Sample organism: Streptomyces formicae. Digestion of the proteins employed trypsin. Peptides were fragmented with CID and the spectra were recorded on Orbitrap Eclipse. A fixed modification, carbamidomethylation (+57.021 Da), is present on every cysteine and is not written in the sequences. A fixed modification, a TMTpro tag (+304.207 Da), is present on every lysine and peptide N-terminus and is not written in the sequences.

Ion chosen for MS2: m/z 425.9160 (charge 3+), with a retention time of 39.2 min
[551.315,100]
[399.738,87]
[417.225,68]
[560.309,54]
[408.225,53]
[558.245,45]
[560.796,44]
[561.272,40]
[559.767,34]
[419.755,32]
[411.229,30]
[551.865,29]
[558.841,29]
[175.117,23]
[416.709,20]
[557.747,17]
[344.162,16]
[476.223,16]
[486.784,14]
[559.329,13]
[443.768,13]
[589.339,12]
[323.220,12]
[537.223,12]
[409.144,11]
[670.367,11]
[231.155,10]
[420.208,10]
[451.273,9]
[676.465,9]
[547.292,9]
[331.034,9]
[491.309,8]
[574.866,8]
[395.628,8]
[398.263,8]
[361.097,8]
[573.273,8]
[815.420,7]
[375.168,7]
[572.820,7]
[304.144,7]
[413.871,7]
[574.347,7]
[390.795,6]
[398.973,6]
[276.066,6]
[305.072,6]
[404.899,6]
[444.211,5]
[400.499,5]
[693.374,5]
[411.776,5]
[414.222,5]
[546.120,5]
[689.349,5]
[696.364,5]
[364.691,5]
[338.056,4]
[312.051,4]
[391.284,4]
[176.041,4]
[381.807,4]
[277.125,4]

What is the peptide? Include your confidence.
RPELTAER
Est. probability: 98%
Not ruled out: none

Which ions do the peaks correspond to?
y_1 175.117
y_5 589.339
y_7 815.420
y_7(2+) 408.225
b_1(2+) 231.155
b_5(2+) 451.273
b_6(2+) 486.784
b_7(2+) 551.315
b_3-NH3 670.367

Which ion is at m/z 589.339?
m/z 589.339 corresponds to y_5, i.e. the last 5 residues (LTAER), charge 1+.

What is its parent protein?
Siderophore biosynthesis non-ribosomal peptide synthetase modules (KY5_3423, A0A291Q9R1), residues 824 to 831.

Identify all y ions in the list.
y1, y5 and y7.